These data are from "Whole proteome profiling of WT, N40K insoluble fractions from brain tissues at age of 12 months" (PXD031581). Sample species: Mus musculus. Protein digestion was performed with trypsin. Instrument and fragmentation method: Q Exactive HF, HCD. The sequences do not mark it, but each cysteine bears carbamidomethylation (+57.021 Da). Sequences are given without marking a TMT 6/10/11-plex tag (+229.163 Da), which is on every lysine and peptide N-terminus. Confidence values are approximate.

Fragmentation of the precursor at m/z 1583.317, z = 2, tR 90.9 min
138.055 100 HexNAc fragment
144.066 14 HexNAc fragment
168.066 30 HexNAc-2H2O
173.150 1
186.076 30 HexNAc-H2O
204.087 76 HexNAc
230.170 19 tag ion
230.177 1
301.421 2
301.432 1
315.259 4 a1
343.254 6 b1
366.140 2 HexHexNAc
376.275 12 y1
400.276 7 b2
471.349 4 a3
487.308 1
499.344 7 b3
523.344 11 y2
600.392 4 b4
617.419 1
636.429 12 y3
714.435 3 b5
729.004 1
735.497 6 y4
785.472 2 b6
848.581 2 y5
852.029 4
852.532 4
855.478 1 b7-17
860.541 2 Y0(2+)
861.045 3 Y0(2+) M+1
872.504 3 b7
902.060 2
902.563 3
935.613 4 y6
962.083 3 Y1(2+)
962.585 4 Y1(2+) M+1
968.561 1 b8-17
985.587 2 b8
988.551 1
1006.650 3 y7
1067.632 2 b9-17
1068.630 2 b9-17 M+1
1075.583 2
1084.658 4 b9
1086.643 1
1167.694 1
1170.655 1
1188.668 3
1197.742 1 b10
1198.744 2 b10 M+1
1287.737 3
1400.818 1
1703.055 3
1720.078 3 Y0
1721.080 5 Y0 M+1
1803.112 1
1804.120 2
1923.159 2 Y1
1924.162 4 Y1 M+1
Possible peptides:
- LGVTNASLVLFK plus an N-glycan near 1445 Da; its composition is open, taking the precursor as the M+1 isotope peak | 90%